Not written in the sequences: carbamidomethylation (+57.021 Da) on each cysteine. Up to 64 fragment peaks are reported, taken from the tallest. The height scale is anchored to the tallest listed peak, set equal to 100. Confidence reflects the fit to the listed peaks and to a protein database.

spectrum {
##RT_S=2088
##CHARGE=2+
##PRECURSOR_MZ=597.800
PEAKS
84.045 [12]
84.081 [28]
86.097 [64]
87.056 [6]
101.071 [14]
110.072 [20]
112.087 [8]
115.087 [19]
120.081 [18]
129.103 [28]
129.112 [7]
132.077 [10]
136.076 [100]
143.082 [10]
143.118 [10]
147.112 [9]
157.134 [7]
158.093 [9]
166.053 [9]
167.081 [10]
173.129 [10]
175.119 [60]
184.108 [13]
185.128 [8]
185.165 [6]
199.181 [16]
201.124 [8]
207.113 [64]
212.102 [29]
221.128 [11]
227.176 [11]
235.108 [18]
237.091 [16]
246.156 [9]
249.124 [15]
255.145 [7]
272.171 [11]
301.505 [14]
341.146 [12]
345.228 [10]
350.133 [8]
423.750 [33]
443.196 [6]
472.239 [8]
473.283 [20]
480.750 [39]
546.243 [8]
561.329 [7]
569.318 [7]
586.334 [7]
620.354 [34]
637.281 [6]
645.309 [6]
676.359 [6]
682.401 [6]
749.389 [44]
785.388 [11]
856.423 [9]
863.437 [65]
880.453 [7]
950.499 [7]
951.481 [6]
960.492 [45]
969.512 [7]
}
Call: AYPNEFQVAR
ID confidence: 0.99
Bond coverage: 8 of 9
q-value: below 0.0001
Neutral mass: 1193.585 Da
Residues whose order the peaks leave open: A1-Y2
Labelled peaks: 136.076 imm. Y, 863.437 y7, 207.113 a2, 175.119 y1, 960.492 y8, 749.389 y6, 480.750 y8(2+), 620.354 y5, 212.102 PN internal, 473.283 y4, 120.081 imm. F, 235.108 b2, 101.071 imm. Q, 184.108 PN-CO internal, 84.045 imm. E-H2O, 341.146 PNE internal, 345.228 y3, 246.156 y2, 158.093 y1-NH3, 112.087 imm. R-NH3, 472.239 y8-NH3(2+), 129.112 imm. R, 87.056 imm. N

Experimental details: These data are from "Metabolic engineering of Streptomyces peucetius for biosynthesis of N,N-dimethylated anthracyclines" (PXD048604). The sample originates from Streptomyces peucetius subsp. caesius. Cleaved with trypsin. Fragment spectra were generated by HCD and measured on Q Exactive HF.